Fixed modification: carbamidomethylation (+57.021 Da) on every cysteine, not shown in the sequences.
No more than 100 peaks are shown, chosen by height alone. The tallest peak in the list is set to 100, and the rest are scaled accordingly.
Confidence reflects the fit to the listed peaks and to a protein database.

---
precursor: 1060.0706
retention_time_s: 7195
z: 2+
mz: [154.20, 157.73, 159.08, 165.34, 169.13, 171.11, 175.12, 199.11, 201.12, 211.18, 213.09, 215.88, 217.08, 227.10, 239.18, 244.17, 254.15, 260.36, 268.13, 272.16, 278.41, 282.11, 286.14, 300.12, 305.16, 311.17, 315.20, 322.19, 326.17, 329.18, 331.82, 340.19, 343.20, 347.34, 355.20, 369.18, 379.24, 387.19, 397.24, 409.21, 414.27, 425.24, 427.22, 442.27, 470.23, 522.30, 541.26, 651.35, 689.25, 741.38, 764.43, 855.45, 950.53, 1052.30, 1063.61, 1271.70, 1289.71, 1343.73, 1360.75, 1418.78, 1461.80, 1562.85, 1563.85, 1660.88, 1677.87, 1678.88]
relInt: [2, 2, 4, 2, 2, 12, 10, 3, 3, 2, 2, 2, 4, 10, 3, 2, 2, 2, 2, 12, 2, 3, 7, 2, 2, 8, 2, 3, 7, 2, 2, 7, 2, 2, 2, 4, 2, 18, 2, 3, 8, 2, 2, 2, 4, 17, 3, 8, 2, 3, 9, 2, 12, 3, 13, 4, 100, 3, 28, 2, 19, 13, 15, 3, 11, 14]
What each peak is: [(175.12, "y1 +R"), (322.19, "y2 +F"), (522.30, "y4 +SI"), (651.35, "y5 +E"), (764.43, "y6 +I"), (950.53, "y8 +SV"), (1063.61, "y9 +L"), (1289.71, "y11 +PE"), (1360.75, "y12 +A"), (1461.80, "y13 +T"), (1562.85, "y14 +T"), (1677.87, "y15 +D"), (171.11, "b2 +AV"), (272.16, "b3 +T"), (329.18, "b4 +G"), (442.27, "b5 +L"), (305.16, "y2-17"), (1271.70, "y11-18"), (1343.73, "y12-17"), (254.15, "b3-18"), (311.17, "b4-18"), (741.38, "b8-18"), (244.17, "a3"), (414.27, "a5"), (159.08, "int. TG"), (199.11, "int. PE-28"), (201.12, "int. VT"), (217.08, "int. DT"), (227.10, "int. PE"), (286.14, "int. GLD"), (340.19, "int. PEL"), (387.19, "int. TGLD"), (427.22, "int. PELS"), (1563.85, "y14 isotope"), (1678.88, "y15 isotope")]
Leading candidate: AVTGLDTTAPELSVIESIFR
Match confidence: high, 99%
Alternative assignments: none found
Monoisotopic mass: 2118.1208 Da
Explained intensity: 84%
Cleavages seen: 15 of 19
Source protein: Eukaryotic translation initiation factor 6 (TIF6, Q12522)
Specificity: one end was not made by the enzyme
Residues the ladder does not order: A1-V2, P10-E11, S13-V14, S17-I18

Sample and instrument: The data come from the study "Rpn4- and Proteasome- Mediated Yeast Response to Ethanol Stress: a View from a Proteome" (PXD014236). The sample derives from Saccharomyces cerevisiae. The sample: medium: YPD. Peptides were produced with trypsin as the protease. Analysis was carried out on Q Exactive HF.